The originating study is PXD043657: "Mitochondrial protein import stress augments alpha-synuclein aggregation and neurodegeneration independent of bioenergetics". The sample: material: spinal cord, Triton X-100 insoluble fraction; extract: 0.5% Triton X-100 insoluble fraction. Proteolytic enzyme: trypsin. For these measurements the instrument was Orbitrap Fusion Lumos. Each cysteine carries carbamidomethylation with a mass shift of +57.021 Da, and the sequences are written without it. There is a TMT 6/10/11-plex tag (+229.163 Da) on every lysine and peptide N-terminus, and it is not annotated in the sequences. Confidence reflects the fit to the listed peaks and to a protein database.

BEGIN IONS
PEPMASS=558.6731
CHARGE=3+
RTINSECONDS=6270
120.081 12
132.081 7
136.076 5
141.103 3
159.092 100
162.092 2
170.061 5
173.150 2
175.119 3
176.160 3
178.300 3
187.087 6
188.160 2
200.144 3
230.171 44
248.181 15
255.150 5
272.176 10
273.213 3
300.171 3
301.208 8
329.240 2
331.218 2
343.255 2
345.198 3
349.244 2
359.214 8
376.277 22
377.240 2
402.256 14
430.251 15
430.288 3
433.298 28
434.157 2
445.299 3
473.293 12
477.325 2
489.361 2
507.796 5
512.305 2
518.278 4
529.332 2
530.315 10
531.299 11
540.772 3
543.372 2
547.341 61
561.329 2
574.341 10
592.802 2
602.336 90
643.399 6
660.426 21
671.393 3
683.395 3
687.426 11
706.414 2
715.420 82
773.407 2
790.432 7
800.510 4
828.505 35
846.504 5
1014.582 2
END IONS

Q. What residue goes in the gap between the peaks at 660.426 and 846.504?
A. The match is tryptophan (W): gap 186.078, residue mass 186.079.

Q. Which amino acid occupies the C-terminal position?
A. Lysine [K].

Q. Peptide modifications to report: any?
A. None.

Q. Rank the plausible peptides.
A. ATAELIWLNGK
Conf.: almost certain

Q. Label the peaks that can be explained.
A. 159.09: immonium W | 230.17: whole tag | 272.18: IW-CO internal | 273.21: a1 | 300.17: IW internal | 301.21: b1 | 376.28: y1 | 402.26: b2 | 433.30: y2 | 445.30: a3 | 473.29: b3 | 529.33: y3-H2O | 530.32: y3-NH3 | 547.34: y3 | 574.34: a4 | 602.34: b4 | 643.40: y4-NH3 | 660.43: y4 | 687.43: a5 | 715.42: b5 | 800.51: a6 | 828.51: b6 | 846.50: y5 | 1014.58: b7

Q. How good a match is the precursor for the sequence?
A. The mass error is +3.4 ppm, as the calculated m/z is 558.6712.

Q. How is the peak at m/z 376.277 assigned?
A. Identity of m/z 376.277: y1 - the last residue (K), charge 1+.

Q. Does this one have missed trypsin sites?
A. Zero missed sites.